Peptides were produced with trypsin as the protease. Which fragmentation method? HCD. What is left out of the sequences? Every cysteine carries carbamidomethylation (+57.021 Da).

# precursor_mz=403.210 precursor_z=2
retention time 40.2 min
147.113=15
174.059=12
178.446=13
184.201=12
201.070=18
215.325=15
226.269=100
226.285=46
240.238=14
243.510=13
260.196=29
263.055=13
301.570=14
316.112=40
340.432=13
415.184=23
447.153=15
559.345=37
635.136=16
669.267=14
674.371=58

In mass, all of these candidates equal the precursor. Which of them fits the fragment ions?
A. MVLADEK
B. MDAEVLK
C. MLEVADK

The answer is B, MDAEVLK. For the b and y ions, the match counts are 2 for A, 5 for B and 2 for C.

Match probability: 99%
Peaks accounted for:
ion	m/z
y6	674.371
DAE internal	316.112
y5	559.345
y2	260.196
DAEV internal	415.184
b4	447.153
y1	147.113